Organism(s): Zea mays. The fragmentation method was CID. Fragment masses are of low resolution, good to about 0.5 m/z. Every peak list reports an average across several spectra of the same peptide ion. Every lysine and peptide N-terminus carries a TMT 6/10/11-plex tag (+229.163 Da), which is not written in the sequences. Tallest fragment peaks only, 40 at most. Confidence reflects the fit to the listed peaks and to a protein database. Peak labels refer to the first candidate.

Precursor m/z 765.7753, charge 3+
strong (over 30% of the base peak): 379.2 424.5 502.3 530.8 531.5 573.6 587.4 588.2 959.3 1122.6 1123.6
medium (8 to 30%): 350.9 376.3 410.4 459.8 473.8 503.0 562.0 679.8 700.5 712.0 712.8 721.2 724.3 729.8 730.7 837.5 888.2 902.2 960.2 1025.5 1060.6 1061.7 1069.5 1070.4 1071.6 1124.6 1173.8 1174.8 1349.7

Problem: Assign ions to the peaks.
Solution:
530.8,b(6)²⁺
587.4,b(1)
1122.6,y(10)
959.3,b(14)²⁺
379.2,y(3)
502.3,b(5)²⁺
1123.6,y(10)+i
424.5,b(3)²⁺
1173.8,b(7)
729.8,b(10)²⁺
724.3,y(6)
473.8,b(4)²⁺
1060.6,b(6)
1025.5,y(9)
350.9,b(2)²⁺
1061.7,b(6)+i
679.8,b(9)²⁺
1174.8,b(7)+i
1349.7,y(13)
562.0,y(10)²⁺
700.5,b(2)

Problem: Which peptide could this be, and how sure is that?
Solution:
1) KIFVGGLPSTLTEDGFR (99%)